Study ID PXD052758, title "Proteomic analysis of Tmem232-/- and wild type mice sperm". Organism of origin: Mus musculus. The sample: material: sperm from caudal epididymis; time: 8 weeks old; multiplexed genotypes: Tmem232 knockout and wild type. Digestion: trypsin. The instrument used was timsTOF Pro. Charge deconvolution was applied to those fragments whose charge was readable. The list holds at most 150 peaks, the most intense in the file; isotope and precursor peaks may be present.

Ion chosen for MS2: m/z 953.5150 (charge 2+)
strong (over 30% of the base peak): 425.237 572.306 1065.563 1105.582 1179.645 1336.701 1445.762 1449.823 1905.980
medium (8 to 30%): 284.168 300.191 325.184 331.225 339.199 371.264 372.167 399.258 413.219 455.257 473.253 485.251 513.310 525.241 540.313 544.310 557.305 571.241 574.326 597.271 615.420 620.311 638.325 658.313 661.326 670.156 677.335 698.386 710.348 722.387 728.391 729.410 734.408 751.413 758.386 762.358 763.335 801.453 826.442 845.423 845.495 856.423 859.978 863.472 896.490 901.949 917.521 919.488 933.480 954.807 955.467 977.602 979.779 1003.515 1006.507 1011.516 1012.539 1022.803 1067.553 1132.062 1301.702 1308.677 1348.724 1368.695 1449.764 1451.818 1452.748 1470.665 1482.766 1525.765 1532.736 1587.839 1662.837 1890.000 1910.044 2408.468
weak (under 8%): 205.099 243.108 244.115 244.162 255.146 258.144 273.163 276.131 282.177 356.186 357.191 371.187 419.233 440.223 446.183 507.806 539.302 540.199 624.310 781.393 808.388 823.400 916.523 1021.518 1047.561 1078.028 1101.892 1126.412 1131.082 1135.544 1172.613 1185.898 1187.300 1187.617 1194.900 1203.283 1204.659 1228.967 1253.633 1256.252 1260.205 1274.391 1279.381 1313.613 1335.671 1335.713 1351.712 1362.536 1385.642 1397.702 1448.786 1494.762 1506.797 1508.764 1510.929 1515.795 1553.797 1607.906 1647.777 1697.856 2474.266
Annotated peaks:
m/z 244.162: y(2) +PK
m/z 734.408: y(6)
m/z 919.488: y(8) +GQ
m/z 1179.645: y(10) +LF
m/z 1308.677: y(11) +E
m/z 1494.762: y(12) +W
m/z 1172.613: b(10)
m/z 1515.795: b(13) +LET
m/z 1662.837: b(14) +F
m/z 845.423: y(7)-NH3
m/z 710.348: b(6)-NH3
m/z 1397.702: b(12)-NH3
Potential peptides:
1. LIQGWELFGQLETFPK [fairly high, 90%]
Bonds covered: 7 of 15 | Taxon: Mus musculus | Neutral mass: 1905.015 Da | Residues whose order the peaks leave open: L1-G4, L7-F8, G9-Q10, L11-T13, P15-K16